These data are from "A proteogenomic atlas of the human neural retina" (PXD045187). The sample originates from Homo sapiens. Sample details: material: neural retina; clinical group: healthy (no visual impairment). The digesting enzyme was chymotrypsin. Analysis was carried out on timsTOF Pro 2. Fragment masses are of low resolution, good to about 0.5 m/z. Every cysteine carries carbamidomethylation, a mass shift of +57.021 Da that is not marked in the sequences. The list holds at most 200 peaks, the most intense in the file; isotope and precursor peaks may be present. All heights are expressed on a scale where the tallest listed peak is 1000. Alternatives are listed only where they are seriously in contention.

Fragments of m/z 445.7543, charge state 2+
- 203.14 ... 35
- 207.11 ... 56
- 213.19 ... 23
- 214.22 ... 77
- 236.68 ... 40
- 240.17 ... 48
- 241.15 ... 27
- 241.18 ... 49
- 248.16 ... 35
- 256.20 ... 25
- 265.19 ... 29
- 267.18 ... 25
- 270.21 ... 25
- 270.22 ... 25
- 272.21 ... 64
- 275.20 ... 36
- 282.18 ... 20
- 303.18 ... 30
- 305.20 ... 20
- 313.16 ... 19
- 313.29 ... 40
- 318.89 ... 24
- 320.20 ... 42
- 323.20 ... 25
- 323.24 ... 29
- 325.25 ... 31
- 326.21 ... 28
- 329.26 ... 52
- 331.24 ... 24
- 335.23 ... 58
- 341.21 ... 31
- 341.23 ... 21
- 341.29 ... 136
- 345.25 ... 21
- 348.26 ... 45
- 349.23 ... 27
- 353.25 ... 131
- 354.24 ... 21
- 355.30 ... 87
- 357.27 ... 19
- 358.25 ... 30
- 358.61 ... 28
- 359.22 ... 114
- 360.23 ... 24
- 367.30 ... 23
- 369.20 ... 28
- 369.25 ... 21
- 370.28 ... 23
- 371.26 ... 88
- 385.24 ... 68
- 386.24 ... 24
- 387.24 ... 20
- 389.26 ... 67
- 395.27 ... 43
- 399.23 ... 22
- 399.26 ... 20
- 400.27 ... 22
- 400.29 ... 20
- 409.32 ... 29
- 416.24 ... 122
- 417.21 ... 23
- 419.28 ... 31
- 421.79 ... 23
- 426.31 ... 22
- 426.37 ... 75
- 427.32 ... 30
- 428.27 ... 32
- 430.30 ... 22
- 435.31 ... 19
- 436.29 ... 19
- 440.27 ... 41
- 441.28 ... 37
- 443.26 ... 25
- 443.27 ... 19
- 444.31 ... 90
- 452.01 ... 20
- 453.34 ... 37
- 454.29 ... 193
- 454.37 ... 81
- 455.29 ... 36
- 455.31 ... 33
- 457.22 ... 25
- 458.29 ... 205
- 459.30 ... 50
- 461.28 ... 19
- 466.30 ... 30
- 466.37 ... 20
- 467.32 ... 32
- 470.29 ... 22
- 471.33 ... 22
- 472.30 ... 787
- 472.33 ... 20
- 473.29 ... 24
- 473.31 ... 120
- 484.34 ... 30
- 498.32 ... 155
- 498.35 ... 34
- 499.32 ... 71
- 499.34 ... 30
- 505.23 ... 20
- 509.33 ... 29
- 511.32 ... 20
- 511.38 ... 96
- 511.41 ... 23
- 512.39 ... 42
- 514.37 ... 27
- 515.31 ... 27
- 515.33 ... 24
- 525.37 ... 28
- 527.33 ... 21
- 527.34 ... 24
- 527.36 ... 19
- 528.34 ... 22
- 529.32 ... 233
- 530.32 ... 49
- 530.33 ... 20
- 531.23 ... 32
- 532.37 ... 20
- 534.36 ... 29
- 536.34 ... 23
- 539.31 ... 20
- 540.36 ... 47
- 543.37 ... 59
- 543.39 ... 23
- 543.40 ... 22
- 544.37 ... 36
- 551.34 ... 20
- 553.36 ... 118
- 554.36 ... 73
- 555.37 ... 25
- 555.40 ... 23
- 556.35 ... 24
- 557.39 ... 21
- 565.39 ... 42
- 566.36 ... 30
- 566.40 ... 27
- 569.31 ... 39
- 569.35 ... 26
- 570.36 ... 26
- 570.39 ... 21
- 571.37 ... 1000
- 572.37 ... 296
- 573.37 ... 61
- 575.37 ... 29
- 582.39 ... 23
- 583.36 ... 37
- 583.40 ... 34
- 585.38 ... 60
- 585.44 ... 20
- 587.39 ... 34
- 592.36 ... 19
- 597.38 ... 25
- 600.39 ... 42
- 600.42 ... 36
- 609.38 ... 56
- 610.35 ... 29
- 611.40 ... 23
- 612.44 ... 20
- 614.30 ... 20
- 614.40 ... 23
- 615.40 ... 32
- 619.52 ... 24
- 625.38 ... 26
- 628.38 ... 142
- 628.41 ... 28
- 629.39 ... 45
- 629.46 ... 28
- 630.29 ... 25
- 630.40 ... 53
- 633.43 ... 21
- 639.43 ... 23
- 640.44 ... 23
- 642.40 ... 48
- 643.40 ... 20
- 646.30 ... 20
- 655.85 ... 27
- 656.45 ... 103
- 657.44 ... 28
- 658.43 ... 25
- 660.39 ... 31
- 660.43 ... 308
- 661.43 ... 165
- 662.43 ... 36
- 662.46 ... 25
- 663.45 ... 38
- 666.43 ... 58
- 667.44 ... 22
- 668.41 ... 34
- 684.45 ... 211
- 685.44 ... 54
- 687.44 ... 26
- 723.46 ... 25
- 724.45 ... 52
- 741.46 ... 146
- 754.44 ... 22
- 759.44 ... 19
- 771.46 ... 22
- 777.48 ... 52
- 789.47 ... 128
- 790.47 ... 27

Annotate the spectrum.
207.11 = y2; 320.20 = y3; 419.28 = y4; 660.43 = y6; 789.47 = y7; 359.22 = b3; 472.30 = b4; 571.37 = b5; 684.45 = b6; 741.46 = b7; 371.26 = b7(2+); 341.29 = b3-H2O; 454.29 = b4-H2O; 553.36 = b5-H2O; 656.45 = a6; 360.23 = b3 iso1; 572.37 = b5 iso1; 661.43 = y6 iso1; 685.44 = b6 iso1; 790.47 = y7 iso1

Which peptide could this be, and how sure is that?
TEKIVIGM
Conf.: secure, 99%
Alternative assignments: none in contention